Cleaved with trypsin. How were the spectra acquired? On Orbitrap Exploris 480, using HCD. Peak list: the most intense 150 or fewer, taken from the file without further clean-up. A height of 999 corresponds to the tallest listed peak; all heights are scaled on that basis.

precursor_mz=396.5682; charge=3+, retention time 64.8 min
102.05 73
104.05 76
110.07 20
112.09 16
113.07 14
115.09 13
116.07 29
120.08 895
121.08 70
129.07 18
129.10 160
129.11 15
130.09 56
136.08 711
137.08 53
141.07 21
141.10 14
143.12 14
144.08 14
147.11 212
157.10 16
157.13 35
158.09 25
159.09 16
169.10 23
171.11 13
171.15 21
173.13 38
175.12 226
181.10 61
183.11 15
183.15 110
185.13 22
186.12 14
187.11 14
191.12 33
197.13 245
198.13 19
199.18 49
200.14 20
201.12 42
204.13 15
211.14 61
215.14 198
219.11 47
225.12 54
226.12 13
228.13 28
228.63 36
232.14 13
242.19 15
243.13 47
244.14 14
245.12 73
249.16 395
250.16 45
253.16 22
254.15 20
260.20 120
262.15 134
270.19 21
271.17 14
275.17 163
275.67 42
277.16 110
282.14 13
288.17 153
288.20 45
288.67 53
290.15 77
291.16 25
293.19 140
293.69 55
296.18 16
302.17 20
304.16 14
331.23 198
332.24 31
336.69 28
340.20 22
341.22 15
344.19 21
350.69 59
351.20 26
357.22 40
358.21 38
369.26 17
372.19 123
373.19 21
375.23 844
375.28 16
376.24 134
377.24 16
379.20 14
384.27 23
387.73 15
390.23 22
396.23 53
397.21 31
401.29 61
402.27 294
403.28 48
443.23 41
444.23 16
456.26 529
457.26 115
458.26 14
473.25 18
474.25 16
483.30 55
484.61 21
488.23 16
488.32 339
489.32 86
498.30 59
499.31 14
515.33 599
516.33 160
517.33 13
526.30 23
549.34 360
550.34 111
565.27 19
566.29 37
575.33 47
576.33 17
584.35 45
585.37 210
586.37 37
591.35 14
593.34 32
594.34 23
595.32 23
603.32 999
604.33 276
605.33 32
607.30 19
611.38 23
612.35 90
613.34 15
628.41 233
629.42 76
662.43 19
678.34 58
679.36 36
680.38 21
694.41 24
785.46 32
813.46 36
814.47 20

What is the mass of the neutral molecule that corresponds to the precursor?
In daltons, 1186.683, from (m/z − 1.00728) × 3.

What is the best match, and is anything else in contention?
IRADFPILSR
Match confidence: almost certain

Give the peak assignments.
112.09: R-NH3 immonium; 120.08: F immonium; 121.08: F immonium 13C; 129.11: R immonium; 158.09: y1-NH3; 173.13: LS-CO internal; 175.12: y1; 183.11: LS-H2O internal; 183.15: PI-CO internal; 201.12: LS internal; 211.14: PI internal; 228.63: b4^2; 245.12: y2-NH3; 253.16: b2-NH3; 262.15: y2; 270.19: b2; 293.19: y5^2; 293.69: y5^2 13C; 302.17: b5^2; 350.69: b6^2; 351.20: b6^2 13C; 357.22: y3-H2O; 358.21: y3-NH3; 375.23: y3; 376.24: y3 13C; 377.24: y3 13C2; 456.26: b4; 457.26: b4 13C; 458.26: b4 13C2; 488.32: y4; 489.32: y4 13C; 575.33: a5; 576.33: a5 13C; 585.37: y5; 586.37: y5 13C; 603.32: b5; 604.33: b5 13C; 605.33: b5 13C2; 813.46: b7; 814.47: b7 13C

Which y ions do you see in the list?
y1, y2, y3, y4 and y5.

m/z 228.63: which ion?
m/z 228.63: b4^2, the first 4 residues (IRAD), charge 2+.

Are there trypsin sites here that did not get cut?
Missed cleavage count: 1; located after R2.